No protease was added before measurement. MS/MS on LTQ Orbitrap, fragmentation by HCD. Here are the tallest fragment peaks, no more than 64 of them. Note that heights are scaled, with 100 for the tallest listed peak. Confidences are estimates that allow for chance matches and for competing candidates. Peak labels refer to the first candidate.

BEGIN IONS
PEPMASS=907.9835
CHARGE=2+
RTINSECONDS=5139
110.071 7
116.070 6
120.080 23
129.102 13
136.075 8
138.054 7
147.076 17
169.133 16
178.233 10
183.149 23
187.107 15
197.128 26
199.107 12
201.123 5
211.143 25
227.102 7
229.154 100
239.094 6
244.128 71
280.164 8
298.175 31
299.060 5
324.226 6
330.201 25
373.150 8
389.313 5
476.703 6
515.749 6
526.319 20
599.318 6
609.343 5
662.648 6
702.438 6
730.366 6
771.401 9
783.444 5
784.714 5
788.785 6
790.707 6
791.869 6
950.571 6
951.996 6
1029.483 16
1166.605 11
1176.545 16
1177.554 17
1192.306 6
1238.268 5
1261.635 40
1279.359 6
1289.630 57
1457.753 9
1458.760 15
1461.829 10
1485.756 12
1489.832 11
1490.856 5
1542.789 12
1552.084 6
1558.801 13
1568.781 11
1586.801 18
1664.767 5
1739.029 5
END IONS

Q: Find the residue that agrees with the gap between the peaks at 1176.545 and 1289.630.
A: The observed gap, 113.085, agrees with the residue mass of leucine or isoleucine (L/I), 113.084.

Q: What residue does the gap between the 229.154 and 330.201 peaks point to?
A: Spacing 101.047 -> threonine (T), residue mass 101.048.

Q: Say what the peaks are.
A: 229.154 y2, 330.201 y3, 526.319 y5, 1458.760 y13, 599.318 b5, 771.401 b7, 1029.483 b9, 1176.545 b10, 1289.630 b11, 1485.756 b13, 1586.801 b14, 211.143 y2-18, 1568.781 b14-18, 1261.635 a11, 1457.753 a13, 1558.801 a14, 280.164 int(PVT-18), 298.175 int(PVT), 120.080 imm F, 1177.554 b10 M+1

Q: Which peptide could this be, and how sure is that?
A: ERAELATEEFLPVTPI - very strong, 99%

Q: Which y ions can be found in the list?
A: y2, y3, y5 and y13.

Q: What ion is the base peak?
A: The ion at m/z 229.154 is y2, corresponding to the last 2 residues (PI), charge 1+.

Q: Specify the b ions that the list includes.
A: b5, b7, b9, b10, b11, b13 and b14.

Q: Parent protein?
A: 26S proteasome non-ATPase regulatory subunit 2 (PSMD2, Q13200), residues 878 to 893.